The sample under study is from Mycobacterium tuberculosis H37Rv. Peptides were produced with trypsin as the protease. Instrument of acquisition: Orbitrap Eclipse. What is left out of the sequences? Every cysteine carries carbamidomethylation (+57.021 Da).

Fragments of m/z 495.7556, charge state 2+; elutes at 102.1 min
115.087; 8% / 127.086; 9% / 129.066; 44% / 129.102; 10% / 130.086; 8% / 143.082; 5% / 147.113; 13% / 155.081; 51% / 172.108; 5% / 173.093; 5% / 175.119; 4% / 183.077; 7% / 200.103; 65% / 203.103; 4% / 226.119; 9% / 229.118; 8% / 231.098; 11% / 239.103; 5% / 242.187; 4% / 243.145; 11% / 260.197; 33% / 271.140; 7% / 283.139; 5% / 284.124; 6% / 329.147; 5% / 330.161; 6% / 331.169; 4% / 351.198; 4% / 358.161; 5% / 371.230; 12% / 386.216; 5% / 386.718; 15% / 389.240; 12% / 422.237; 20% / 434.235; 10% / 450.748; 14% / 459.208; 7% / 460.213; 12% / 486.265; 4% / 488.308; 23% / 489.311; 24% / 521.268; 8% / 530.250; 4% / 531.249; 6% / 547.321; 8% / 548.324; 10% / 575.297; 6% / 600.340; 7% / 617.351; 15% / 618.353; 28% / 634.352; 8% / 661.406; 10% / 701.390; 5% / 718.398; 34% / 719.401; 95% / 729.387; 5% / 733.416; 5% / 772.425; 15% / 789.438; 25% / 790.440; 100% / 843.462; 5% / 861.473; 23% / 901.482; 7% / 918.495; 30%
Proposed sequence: SSQIATMPR
Probability: 60%
Measured neutral mass: 989.497 Da
Assigned peaks:
m/z 175.119: y1+
m/z 575.297: y5+
Probably mixed in: AGAATEVELK (2+), giving b2+ 129.066, y1+ 147.113, b3+ 200.103, y2+ 260.197, b4+ 271.140, y3+ 389.240, y4+ 488.308, y5+ 617.351, y6+ 718.398, y7+ 789.438